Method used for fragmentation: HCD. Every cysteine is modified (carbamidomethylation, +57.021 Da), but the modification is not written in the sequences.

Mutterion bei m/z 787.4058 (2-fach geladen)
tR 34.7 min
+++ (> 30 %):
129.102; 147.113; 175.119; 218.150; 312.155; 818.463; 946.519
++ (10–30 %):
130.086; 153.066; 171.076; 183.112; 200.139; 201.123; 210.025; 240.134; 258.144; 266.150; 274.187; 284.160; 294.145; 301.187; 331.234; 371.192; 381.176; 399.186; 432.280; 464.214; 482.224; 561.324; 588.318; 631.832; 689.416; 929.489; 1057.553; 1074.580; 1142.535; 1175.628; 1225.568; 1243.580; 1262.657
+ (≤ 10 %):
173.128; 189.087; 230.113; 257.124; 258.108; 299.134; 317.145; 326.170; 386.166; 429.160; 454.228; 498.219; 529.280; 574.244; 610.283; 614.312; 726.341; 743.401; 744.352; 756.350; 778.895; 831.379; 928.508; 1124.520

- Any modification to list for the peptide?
  Yes. Reportable: cyclisation to pyroglutamate on the N-terminus.

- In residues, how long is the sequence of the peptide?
  14 amino acid residues.

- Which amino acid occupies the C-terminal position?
  K, that is, lysine.

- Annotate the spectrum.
  y1 = 147.113, y2 = 218.150, y3 = 331.234, y4 = 432.280, y5 = 561.324, y6 = 689.416, y7 = 818.463, y8 = 946.519, y9 = 1074.580, y10 = 1175.628, y10^2 = 588.318, y11 = 1262.657, y11^2 = 631.832, b3 = 312.155, b4 = 399.186, b7 = 756.350, b10 = 1142.535, b11 = 1243.580, y1-18 = 129.102, y1-17 = 130.086, y2-18 = 200.139, y2-17 = 201.123, y8-18 = 928.508, y8-17 = 929.489, y9-17 = 1057.553, y9-17^2 = 529.280, b3-18 = 294.145, b4-18 = 381.176, b5-18 = 482.224, b6-18 = 610.283, b10-18 = 1124.520, b11-18 = 1225.568, a2 = 171.076, a3 = 284.160, a4 = 371.192, parent-17^2 = 778.895, int. ST = 189.087, int. TQ = 230.113, int. EK-18 = 240.134, int. QQ = 257.124, int. QE = 258.108, int. EK = 258.144, int. STQ-18 = 299.134, int. STQ = 317.145, int. QQE = 386.166

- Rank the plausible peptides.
  (-17.03)-QSISTQQEKETIAK
Probability: 99%
Runners-up: n/a

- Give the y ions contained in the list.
  y1, y2, y3, y4, y5, y6, y7, y8, y9, y10 and y11.

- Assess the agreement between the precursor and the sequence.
  With a calculated m/z of 787.4070, the error comes to -1.6 ppm.